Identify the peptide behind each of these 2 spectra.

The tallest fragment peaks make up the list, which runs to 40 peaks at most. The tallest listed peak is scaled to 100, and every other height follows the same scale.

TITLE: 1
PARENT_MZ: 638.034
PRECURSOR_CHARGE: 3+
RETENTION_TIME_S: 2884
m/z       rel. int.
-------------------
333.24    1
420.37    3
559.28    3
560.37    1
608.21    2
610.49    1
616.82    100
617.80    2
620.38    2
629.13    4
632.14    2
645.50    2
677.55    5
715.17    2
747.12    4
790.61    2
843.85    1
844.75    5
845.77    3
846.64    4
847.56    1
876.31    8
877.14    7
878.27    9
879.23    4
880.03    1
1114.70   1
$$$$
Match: (tmtpro)-DM(ox)AGLLK(tmtpro)PESAR
Certainty: probable, 90%
What each peak is: y3 (333.24), y5 (559.28), y11^2 (747.12), b1 (420.37), y9-H2O^2 (629.13), b3-H2O (620.38), y5+i (560.37)

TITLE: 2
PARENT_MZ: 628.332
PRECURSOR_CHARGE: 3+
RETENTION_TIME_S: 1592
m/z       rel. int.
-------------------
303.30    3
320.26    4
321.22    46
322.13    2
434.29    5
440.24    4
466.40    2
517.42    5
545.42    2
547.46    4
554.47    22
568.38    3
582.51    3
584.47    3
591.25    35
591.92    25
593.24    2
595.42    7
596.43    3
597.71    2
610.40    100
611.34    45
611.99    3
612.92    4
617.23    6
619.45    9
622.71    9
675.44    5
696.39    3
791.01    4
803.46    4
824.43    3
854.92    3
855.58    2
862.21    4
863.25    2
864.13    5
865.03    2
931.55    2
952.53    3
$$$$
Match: (tmtpro)-ELQQQQQQQHQR
Certainty: probable, 90%
What each peak is: y2 (303.30), y3 (440.24), y4 (568.38), y5 (696.39), y6 (824.43), y7 (952.53), b1 (434.29), b2 (547.46), b3 (675.44), b4 (803.46), b5 (931.55), b10^2 (791.01), b11^2 (854.92), precursor-H2O^3 (622.71)

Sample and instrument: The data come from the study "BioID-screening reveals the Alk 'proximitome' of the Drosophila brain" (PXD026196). Organism of origin: Drosophila melanogaster. Conditions of this sample: material: larval brain; extract: streptavidin pull-down of biotinylated proteins. The enzyme used for digestion was trypsin. Fragmentation was carried out by CID, with Orbitrap Fusion Lumos as the instrument. MS2 resolution: low (0.5 m/z tolerance).